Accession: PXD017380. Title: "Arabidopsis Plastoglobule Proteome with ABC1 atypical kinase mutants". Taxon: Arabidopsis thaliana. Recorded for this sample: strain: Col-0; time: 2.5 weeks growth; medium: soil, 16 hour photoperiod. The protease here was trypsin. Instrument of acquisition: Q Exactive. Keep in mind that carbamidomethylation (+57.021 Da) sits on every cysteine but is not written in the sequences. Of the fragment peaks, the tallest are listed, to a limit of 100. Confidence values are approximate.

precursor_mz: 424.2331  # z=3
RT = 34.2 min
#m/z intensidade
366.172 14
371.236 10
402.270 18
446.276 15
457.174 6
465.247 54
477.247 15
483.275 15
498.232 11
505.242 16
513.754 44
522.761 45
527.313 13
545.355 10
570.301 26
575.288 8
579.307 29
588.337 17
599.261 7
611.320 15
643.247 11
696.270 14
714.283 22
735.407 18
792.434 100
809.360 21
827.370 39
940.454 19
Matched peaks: 402.270 is y4, 465.247 is y9^2, 513.754 is y10-18^2, 522.761 is y10^2, 570.301 is y11-18^2, 579.307 is y11^2, 588.337 is y6, 735.407 is y7, 792.434 is y8, 940.454 is b9
Candidate: LLN[Deamidated]HGFADAIAK (0.99)
Modifications: deamidation on N3
Monoisotopic mass: 1269.6717 Da
Precursor error: +4.5 ppm
Matched intensity: 59%
Bonds covered: 8 of 11
Neutral mass: 1269.677 Da